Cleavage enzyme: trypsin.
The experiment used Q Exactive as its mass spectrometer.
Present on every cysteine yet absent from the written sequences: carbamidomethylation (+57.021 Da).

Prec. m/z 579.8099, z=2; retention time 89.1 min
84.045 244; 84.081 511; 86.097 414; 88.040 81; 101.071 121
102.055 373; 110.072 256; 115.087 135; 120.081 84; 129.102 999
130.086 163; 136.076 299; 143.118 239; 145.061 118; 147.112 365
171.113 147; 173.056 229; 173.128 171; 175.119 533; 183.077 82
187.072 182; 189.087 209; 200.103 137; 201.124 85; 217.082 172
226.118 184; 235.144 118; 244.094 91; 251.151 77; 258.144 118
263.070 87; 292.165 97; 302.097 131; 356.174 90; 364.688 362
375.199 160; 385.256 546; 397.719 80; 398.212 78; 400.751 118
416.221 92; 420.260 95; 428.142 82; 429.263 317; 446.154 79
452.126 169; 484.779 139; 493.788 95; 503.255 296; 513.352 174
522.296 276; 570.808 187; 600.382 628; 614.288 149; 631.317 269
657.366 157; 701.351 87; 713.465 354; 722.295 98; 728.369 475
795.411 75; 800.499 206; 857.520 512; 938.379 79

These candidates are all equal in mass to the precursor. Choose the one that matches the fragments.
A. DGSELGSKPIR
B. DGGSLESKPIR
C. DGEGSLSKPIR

Answer: C, DGEGSLSKPIR.

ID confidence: 0.99
Peak labels: 175.119 y1, 385.256 y3, 513.352 y4, 600.382 y5, 713.465 y6, 800.499 y7, 400.751 y7(2+), 857.520 y8, 429.263 y8(2+), 493.788 y9(2+), 522.296 y10(2+), 173.056 b2, 302.097 b3, 446.154 b5, 420.260 y8-H2O(2+), 484.779 y9-H2O(2+), 428.142 b5-H2O, 88.040 a1, 145.061 a2, 570.808 p-H2O(2+), 244.094 internal GEG, 258.144 internal GSL, 84.045 immonium E-H2O, 84.081 immonium K-NH3, 86.097 immonium L/I, 102.055 immonium E
Probably co-isolated: SEYKADEDAPQQAER, charge 3, m/z 579.60; its peaks: 217.082 b2, 375.199 y3, 503.255 y4, 631.317 y5, 728.369 y6, 938.379 b8